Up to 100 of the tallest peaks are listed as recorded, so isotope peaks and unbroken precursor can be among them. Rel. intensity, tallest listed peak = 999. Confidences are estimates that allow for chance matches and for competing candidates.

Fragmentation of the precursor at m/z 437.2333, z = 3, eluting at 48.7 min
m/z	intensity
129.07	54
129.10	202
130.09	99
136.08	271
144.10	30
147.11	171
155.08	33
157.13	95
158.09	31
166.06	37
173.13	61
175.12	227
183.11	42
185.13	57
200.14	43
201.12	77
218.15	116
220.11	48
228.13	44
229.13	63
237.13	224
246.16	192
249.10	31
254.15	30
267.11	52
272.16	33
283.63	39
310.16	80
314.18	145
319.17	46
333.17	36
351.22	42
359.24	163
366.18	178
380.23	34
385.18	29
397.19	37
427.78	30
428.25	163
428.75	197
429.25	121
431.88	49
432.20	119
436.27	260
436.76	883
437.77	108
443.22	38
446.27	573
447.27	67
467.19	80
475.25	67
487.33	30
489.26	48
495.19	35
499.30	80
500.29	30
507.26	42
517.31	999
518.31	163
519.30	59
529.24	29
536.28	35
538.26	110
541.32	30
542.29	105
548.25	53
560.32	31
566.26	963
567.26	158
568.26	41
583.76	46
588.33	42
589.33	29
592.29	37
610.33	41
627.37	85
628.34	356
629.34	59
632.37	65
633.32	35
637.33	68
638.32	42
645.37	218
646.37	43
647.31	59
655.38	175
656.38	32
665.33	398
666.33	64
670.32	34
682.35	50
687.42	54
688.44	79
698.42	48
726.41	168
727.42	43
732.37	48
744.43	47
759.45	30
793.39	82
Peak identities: 175.12 (y1), 246.16 (y2), 359.24 (y3), 446.27 (y4), 517.31 (y5), 645.37 (y6), 744.43 (y7), 237.13 (b2), 366.18 (b3), 566.26 (b5), 283.63 (b5 2+), 665.33 (b6), 333.17 (b6 2+), 793.39 (b7), 397.19 (b7 2+), 158.09 (y1-NH3), 229.13 (y2-NH3), 499.30 (y5-H2O), 500.29 (y5-NH3), 628.34 (y6-NH3), 314.18 (y6-H2O 2+), 548.25 (b5-H2O), 647.31 (b6-H2O), 538.26 (a5), 637.33 (a6), 157.13 (internal-LA-CO), 173.13 (internal-SL-CO), 183.11 (internal-SL-H2O), 185.13 (internal-LA), 200.14 (internal-VQ-CO), 201.12 (internal-SL), 228.13 (internal-VQ), 249.10 (internal-HE-H2O), 254.15 (internal-ASL-H2O), 267.11 (internal-HE), 272.16 (internal-ASL), 467.19 (internal-HEAE), 447.27 (y4 13C), 518.31 (y5 13C), 567.26 (b5 13C), 568.26 (b5 13C2), 629.34 (y6-NH3 13C), 646.37 (y6 13C), 666.33 (b6 13C)
Proposed peptides:
1) VHEAEVQASLAR: 0.99
Mods: none
Elemental formula: C55H92N18O19
Theoretical neutral mass: 1308.6786 Da
Bonds covered: 9 of 11
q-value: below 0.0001
From protein: Tetratricopeptide repeat protein (CLOSTASPAR_01073, C0CVS0)
Protein positions: 490-501
Taxon: [Clostridium] asparagiforme
Residues the ladder does not order: V1-H2, A4-E5

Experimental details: Experimental condition: material: cell lysate; treatment: vehicle (DMSO); time: 4 h. Proteins were cut into peptides with trypsin. Instrument: Orbitrap Fusion.